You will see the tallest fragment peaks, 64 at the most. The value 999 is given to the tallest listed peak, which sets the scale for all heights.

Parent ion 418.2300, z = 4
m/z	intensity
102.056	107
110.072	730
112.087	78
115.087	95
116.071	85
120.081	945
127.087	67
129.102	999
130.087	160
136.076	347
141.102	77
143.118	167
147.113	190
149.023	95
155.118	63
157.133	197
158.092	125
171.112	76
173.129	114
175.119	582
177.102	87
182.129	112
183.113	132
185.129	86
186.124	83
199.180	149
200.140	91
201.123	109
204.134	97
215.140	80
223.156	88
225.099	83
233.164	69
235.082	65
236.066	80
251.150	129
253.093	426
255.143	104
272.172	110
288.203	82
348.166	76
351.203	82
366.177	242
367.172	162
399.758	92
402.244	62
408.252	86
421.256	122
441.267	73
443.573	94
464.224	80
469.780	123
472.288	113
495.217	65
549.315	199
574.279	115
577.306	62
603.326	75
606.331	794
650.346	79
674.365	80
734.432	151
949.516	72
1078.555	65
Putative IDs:
* LIDHLENTKGFNLR | very strong
Precursor mass error: -2.3 ppm
Explained intensity: 42%
Protein's organism: Homo sapiens
Peaks accounted for:
y1: 175.119
y2: 288.203
y3: 402.244
y4: 549.315
y5: 606.331
y6: 734.432
y8: 949.516
y9: 1078.555
y11^3+: 443.573
y1-17: 158.092
a2: 199.180
internal IDH: 366.177
internal DHLE: 495.217
immonium E: 102.056
immonium H: 110.072
immonium R-17: 112.087
immonium F: 120.081

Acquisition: Species sampled: Homo sapiens. The sample: material: peripheral blood mononuclear cells; treatment: inflammatory stimulation; extract: nuclear proteins; method: Q Exactive LC-MS/MS. Proteins were proteolysed with trypsin. Fragment ions were generated by HCD.